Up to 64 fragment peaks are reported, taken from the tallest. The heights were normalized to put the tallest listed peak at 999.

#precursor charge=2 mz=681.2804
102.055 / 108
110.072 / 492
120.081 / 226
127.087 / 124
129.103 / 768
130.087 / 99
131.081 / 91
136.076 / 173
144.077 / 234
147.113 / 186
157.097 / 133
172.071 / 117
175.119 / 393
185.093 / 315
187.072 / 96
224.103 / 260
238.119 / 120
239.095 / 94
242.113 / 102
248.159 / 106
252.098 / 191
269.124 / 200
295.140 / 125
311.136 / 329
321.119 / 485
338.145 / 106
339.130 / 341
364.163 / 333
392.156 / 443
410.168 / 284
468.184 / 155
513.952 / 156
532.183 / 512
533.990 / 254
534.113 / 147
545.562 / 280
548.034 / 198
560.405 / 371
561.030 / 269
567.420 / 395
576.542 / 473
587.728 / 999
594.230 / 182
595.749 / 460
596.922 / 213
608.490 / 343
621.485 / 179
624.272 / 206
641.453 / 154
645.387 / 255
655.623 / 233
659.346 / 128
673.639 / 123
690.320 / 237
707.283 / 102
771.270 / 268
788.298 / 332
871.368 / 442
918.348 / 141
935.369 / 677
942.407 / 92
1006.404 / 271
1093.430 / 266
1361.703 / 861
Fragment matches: 110.07 (immonium H) | 120.08 (immonium F) | 144.08 (a(2)) | 172.07 (b(2)) | 224.10 (int(GPS-H2O)) | 242.11 (int(GPS)) | 252.10 (b(3)-NH3) | 269.12 (b(3)) | 338.15 (b(4)-H2O) | 339.13 (b(4)-NH3) | 410.17 (b(5)-NH3) | 468.18 (y(7)++) | 532.18 (y(4)) | 595.75 (y(10)++) | 771.27 (y(6)-NH3) | 788.30 (y(6)) | 871.37 (y(7)-CH4SO) | 918.35 (y(7)-NH3) | 935.37 (y(7)) | 942.41 (y(8)-CH4SO) | 1006.40 (y(8)) | 1093.43 (y(9))
Best match: NGPSAFQQHM(ox)ND - 0.90; or NGPSAFQQH(ox)MND - 0.10
Molecular formula: C55H80N18O21S | Error: -0.3 ppm | Share of listed intensity explained: 35% | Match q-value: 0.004 | Protein: STI1 domain-containing protein (Tb06.4F7.320, Q585Z8) | Location: 377-388 | Termini: one end was not made by the enzyme | Stretches of unproven order: N1-G2, H9-D12

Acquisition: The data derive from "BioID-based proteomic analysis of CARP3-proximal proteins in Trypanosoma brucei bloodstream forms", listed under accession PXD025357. The biological source of the sample is Trypanosoma brucei. Sample details: material: cells; time: bloodstream form. The protease used was trypsin. The data come from Q Exactive. Fragment m/z values are singly charged equivalents where a charge could be assigned, and as recorded otherwise.